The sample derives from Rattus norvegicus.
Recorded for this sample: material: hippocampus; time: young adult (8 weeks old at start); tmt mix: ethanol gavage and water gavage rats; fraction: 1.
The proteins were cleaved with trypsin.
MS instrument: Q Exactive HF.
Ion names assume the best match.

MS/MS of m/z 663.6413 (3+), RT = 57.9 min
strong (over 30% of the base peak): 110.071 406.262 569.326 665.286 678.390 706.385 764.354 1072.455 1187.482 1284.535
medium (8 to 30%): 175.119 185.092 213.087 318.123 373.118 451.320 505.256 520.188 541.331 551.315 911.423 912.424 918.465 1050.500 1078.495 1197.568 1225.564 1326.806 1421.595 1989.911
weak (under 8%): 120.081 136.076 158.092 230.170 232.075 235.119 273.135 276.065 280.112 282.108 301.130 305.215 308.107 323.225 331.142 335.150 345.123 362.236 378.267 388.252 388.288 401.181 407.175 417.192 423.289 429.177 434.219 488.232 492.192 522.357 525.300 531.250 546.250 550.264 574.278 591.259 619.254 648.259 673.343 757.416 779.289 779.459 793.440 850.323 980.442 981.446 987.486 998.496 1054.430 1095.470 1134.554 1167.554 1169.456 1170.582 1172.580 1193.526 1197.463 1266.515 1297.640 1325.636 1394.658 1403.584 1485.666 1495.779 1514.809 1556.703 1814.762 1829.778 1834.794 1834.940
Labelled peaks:
* 175.119 = y1
* 335.150 = y2
* 434.219 = y3
* 505.256 = y4
* 665.286 = y5
* 764.354 = y6
* 911.423 = y7
* 406.262 = b1
* 569.326 = b2
* 706.385 = b3
* 918.465 = b5
* 1078.495 = b6
* 1225.564 = b7
* 158.092 = y1-17
* 318.123 = y2-17
* 417.192 = y3-17
* 488.232 = y4-17
* 648.259 = y5-17
* 1054.430 = y8-17
* 1169.456 = y9-17
* 1266.515 = y10-17
* 551.315 = b2-18
* 378.267 = a1
* 541.331 = a2
* 678.390 = a3
* 1050.500 = a6
* 1197.568 = a7
* 185.092 = internal PD-28
* 213.087 = internal PD
* 232.075 = internal C[+57.0215]A
* 235.119 = internal HP
* 273.135 = internal YH-28
* 276.065 = internal DC[+57.0215]
* 280.112 = internal C[+57.0215]F-28
* 301.130 = internal YH
* 308.107 = internal C[+57.0215]F
* 331.142 = internal VC[+57.0215]A
* 373.118 = internal PDC[+57.0215]
* 407.175 = internal C[+57.0215]FV
* 520.188 = internal PDC[+57.0215]F
* 619.254 = internal PDC[+57.0215]FV
* 779.289 = internal PDC[+57.0215]FVC[+57.0215]
* 110.071 = imm(H)
* 120.081 = imm(F)
* 136.076 = imm(Y)
* 305.215 = cleaved tag
Putative peptide: [+304.2071]-TYHPDC[+57.0215]FVC[+57.0215]AVC[+57.0215]R
Match confidence: 0.99
PTMs: a TMTpro tag on the N-terminus, carbamidomethylation on C6, carbamidomethylation on C9 and carbamidomethylation on C12
Formula: C79[13C]7H130N22[15N]2O24S3
Theoretical neutral mass: 1987.9027 Da
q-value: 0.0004
Taxon: Rattus norvegicus
Residues whose order the peaks leave open: P4-D5